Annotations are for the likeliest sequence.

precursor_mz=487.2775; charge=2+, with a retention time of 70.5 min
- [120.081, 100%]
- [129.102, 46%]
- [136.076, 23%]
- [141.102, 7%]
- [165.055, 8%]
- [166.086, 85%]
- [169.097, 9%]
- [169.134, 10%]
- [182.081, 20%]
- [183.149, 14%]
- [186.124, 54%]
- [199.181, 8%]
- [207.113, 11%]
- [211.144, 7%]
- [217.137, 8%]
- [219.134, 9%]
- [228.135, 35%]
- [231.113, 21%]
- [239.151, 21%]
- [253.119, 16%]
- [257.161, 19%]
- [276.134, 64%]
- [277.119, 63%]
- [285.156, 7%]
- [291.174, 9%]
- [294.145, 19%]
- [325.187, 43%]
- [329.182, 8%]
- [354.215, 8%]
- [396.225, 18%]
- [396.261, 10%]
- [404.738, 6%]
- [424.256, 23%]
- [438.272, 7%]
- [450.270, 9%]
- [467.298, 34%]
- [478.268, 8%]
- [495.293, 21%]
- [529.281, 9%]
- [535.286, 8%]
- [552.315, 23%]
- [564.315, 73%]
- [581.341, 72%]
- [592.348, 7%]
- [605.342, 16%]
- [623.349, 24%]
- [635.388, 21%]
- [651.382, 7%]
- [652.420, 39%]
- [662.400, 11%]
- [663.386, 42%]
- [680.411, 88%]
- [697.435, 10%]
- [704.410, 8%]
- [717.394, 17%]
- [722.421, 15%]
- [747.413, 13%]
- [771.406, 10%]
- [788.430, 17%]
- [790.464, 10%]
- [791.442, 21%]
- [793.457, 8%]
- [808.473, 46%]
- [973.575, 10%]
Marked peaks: 166.086 = y1+; 294.145 = y2+; 717.394 = y6+; 788.430 = y7+; 186.124 = b2+; 257.161 = b3+; 354.215 = b4+; 467.298 = b5+; 581.341 = b6+; 291.174 = b6++; 680.411 = b7+; 808.473 = b8+; 404.738 = b8++; 276.134 = y2-H2O+; 277.119 = y2-NH3+; 771.406 = y7-NH3+; 169.097 = b2-NH3+; 239.151 = b3-H2O+; 450.270 = b5-NH3+; 564.315 = b6-NH3+; 662.400 = b7-H2O+; 663.386 = b7-NH3+; 790.464 = b8-H2O+; 791.442 = b8-NH3+; 396.225 = b8-NH3++; 478.268 = parent-H2O++; 183.149 = int. PL-CO; 211.144 = int. PL; 228.135 = int. LN; 325.187 = int. PLN; 424.256 = int. PLNV; 552.315 = int. PLNVQ; 120.081 = imm F
Ranked matches:
* GKAPLNVQF - firm, 99%
Calculated monoisotopic mass: 972.5393 Da
Backbone bonds with an ion: 7 of 8
From protein: Filamin-B (FLNB, O75369)
Protein positions: 876-884
Species: Homo sapiens
Neutral mass: 972.540 Da
Order not fixed by the main ion series: G1-K2

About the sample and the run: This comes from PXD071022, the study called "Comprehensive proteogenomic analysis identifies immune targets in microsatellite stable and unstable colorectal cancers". Organism of origin: Homo sapiens. Conditions of this sample: material: primary tumor tissue (colon); clinical group: colorectal adenocarcinoma; extract: HLA class I peptides (W6/32 immunoprecipitation). These are peptides measured without any protease digest. Instrument of acquisition: Orbitrap Ascend.